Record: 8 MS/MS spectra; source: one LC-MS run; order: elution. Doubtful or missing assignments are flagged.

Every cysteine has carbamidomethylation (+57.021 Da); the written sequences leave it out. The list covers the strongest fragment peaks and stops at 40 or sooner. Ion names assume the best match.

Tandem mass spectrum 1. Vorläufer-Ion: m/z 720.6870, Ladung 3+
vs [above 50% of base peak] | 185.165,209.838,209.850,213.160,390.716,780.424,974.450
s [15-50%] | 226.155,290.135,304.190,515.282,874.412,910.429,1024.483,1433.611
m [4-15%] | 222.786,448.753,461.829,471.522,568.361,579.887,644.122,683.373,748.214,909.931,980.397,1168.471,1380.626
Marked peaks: y3+ +PSS = 290.135, y5+ +PK = 515.282, y7+ +PA = 683.373, y8+ +P = 780.424, y8++ = 390.716, y16++ = 874.412, y17++ +A = 909.931, y18++ +E = 974.450, b2+ +IV = 213.160, b12+ = 1380.626, a2+ = 185.165, int PK = 226.155, y17++ 13C = 910.429
Peptide call: IVEAYERSEN[Deamidated]TSPPAPKPSS, fair, 80% or something unlisted, speculative, 20%

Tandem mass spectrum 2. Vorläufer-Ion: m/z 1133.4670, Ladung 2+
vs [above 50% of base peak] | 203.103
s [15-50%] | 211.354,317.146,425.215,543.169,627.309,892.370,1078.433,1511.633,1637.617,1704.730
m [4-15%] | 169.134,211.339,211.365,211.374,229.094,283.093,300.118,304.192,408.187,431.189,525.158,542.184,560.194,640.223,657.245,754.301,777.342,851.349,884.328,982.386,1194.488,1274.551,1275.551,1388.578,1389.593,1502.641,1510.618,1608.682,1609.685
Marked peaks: y2+ +PS = 203.103, y3+ +N = 317.146, y4+ +N = 431.189, y6+ +PV = 627.309, y15+ = 1510.618, y17+ +PP = 1704.730, b6+ = 560.194, b7+ +P = 657.245, b8+ +P = 754.301, b9+ +P = 851.349, b17+ = 1637.617, y3-NH3+ = 300.118, b6-H2O+ = 542.184, b6-NH3+ = 543.169, b7-NH3+ = 640.223, int NN = 229.094, int PVNN = 425.215, y15+ 13C = 1511.633
Peptide call: GEGDSNPPPPSGEDN[Deamidated]GEPVNNPS picked at isotope +2, good, 90%
Protein's organism: Synechocystis sp.

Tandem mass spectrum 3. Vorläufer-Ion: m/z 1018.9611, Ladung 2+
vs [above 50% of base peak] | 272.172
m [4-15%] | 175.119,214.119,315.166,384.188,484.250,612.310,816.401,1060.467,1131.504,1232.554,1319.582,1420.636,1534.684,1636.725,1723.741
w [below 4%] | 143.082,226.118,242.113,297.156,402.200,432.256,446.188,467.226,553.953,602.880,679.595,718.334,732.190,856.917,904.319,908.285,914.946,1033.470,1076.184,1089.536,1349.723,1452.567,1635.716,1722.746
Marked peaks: y1+ +R = 175.119, y2+ +P = 272.172, y4+ +PD = 484.250, y5+ +Q = 612.310, y7+ +GF = 816.401, y9+ +S[Formyl]E = 1060.467, y10+ +A = 1131.504, y11+ +T = 1232.554, y12+ +S = 1319.582, y13+ +T = 1420.636, y14+ +N = 1534.684, y15+ +T = 1635.716, y16+ +S = 1722.746, b2+ +AA = 143.082, b3+ +A = 214.119, b4+ +T = 315.166, b5+ +S = 402.200, b8+ +TNT = 718.334, y4-NH3+ = 467.226, b4-H2O+ = 297.156, b5-H2O+ = 384.188, int QP = 226.118, y16+ 13C = 1723.741
Peptide call: AAATSTNTSTAS[Formyl]EGFQPDPR, good, 90%
Protein's organism: Synechocystis sp.

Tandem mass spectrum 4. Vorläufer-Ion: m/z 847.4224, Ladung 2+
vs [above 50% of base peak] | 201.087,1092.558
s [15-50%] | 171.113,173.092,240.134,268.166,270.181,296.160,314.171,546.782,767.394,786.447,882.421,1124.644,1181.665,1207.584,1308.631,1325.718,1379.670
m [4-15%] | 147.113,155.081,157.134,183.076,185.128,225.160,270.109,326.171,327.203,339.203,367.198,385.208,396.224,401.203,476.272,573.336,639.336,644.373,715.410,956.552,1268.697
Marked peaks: y1+ +K = 147.113, y4+ +SLE = 476.272, y5+ +Y = 639.336, y6+ +Q = 767.394, y7+ +D = 882.421, y9+ +PI = 1092.558, y9++ = 546.782, y10+ +D = 1207.584, y11+ +T = 1308.631, y12+ +A = 1379.670, b2+ +EA = 201.087, b3+ +I = 314.171, b4+ +A = 385.208, b2-H2O+ = 183.076, b3-H2O+ = 296.160, b4-H2O+ = 367.198, a2+ = 173.092, int AI-CO = 157.134, int AI = 185.128, int DPI = 326.171, int IATD = 401.203
Peptide call: EAIATDPIDQYSLEK picked at isotope +1, firm, 99%
Protein's organism: Synechocystis sp.

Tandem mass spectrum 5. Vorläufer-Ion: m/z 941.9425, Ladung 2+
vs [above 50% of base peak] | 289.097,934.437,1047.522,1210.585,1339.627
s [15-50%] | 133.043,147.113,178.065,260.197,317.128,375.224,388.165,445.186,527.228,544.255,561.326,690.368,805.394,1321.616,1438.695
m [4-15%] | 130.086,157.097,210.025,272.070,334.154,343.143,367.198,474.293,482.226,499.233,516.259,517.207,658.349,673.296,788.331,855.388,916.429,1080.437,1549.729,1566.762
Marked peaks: y1+ +K = 147.113, y2+ +I = 260.197, y3+ +D = 375.224, y4+ +V = 474.293, y5+ +S = 561.326, y6+ +E = 690.368, y7+ +D = 805.394, y8+ +E = 934.437, y9+ +L = 1047.522, y10+ +Y = 1210.585, y11+ +E = 1339.627, y12+ +V = 1438.695, y13+ +Q = 1566.762, b2+ +GV = 157.097, b3+ +C = 317.128, b4+ +Q = 445.186, b5+ +V = 544.255, b6+ +E = 673.296, y1-NH3+ = 130.086, y8-H2O+ = 916.429, y11-H2O+ = 1321.616, y13-NH3+ = 1549.729, y14-NH3++ = 855.388, b5-NH3+ = 527.228, a5+ = 516.259, int CQ = 289.097, int VCQ = 388.165, int CQVE = 517.207, C(cam) immonium = 133.043
Peptide call: GVCQVEYLEDESVDIK, firm, 99%
Protein's organism: Synechocystis sp.

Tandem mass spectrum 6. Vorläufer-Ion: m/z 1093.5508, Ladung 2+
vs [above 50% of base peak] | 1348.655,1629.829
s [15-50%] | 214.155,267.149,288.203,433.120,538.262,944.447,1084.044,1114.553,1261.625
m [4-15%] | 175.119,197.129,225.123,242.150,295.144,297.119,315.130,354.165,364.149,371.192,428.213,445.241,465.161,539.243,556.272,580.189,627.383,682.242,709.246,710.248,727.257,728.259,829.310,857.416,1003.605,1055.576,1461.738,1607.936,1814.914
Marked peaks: y1+ +R = 175.119, y2+ +I = 288.203, y7+ = 857.416, y8+ +S = 944.447, y10+ +GL = 1114.553, y11+ +F = 1261.625, y12+ +S = 1348.655, y13+ +I = 1461.738, y15+ +PA = 1629.829, y17+ +GQ = 1814.914, b2+ +QI = 242.150, b3+ +E = 371.192, b4+ +G = 428.213, b5+ +Q = 556.272, b2-NH3+ = 225.123, b3-NH3+ = 354.165, b5-H2O+ = 538.262, b5-NH3+ = 539.243, a2+ = 214.155, precursor-H2O++ = 1084.044, int EGQ-H2O = 297.119, int EGQ = 315.130
Peptide call: QIEGQPAISFGLSSFGYDIR picked at isotope +1, firm, 99%
Protein's organism: Synechocystis sp.

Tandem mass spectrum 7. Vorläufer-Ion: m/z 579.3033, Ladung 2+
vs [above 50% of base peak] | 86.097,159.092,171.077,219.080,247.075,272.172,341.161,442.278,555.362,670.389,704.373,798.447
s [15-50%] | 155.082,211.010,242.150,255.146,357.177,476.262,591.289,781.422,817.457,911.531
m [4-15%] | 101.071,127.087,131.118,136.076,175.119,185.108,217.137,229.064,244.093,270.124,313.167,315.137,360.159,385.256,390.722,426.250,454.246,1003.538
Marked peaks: y1+ +R = 175.119, y2+ +P = 272.172, y3+ +L = 385.256, y4+ +G = 442.278, y5+ +L = 555.362, y6+ +D = 670.389, y7+ +Q = 798.447, y8+ +L = 911.531, b2+ +N[Deamidated]M = 247.075, b3+ +L = 360.159, y2-NH3+ = 255.146, y7-NH3+ = 781.422, y7-H2O++ = 390.722, b2-H2O+ = 229.064, a2+ = 219.080, int LQ = 242.150, int QD = 244.093, int LQD = 357.177, L/I immonium = 86.097, Q immonium = 101.071
Peptide call: N[Deamidated]MLQDLGLPR, firm, 98%
Protein's organism: Synechocystis sp.

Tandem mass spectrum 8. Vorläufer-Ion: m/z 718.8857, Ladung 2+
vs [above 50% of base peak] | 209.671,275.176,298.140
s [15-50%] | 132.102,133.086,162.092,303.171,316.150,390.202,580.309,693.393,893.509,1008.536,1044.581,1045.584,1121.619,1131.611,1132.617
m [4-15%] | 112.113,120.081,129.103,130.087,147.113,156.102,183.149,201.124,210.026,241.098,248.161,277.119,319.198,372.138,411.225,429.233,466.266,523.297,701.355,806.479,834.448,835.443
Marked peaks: y1+ +K = 147.113, y2+ +T = 248.161, y3+ +A = 319.198, y4+ +F = 466.266, y5+ +N = 580.309, y6+ +L = 693.393, y7+ +L = 806.479, y8+ +S = 893.509, y9+ +D = 1008.536, y10+ +L = 1121.619, b3+ +DSL = 316.150, b4+ +L = 429.233, y1-H2O+ = 129.103, y1-NH3+ = 130.087, b3-H2O+ = 298.140, b4-H2O+ = 411.225, F immonium = 120.081
Peptide call: DSLLDSLLNFATK, firm, 99%
Protein's organism: Synechocystis sp.

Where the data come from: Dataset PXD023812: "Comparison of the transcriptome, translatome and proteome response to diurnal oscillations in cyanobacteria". The sample is from Synechocystis sp. PCC 6803 substr. GT-I. Sample details: strain: PCC 6803 substrain GT-I; material: cells; medium: BG-11; setting: turbidostat photobioreactor, artificial day-night light regime, 7% CO2. The protease used was trypsin. Instrument = Q Exactive HF; fragmentation = HCD.